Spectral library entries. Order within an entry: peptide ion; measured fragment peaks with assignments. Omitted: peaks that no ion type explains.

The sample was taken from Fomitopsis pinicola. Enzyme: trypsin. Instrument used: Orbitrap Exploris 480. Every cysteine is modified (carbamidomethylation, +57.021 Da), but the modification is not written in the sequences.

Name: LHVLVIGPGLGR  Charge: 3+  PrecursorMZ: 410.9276
- Peak: 250.15, Intensity: 80 "y5++"
- Peak: 251.15, Intensity: 47 "b2"
- Peak: 350.22, Intensity: 68 "b3"
- Peak: 402.25, Intensity: 100 "y4"
- Peak: 463.30, Intensity: 53 "b4"
- Peak: 499.30, Intensity: 49 "y5"
- Peak: 556.32, Intensity: 63 "y6"
- Peak: 562.37, Intensity: 49 "b5"
Probability correct: 0.99

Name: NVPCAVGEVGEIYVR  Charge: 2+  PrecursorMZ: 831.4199
- Peak: 175.12, Intensity: 46 "y1"
- Peak: 186.12, Intensity: 41 "a2"
- Peak: 329.13, Intensity: 68 "int PCA"
- Peak: 550.33, Intensity: 36 "y4"
- Peak: 736.40, Intensity: 32 "y6"
- Peak: 964.52, Intensity: 37 "y8"
- Peak: 1021.53, Intensity: 100 "y9"
- Peak: 1120.59, Intensity: 44 "y10"
- Peak: 1191.63, Intensity: 49 "y11"
- Peak: 1448.75, Intensity: 59 "y13"
Probability correct: 0.99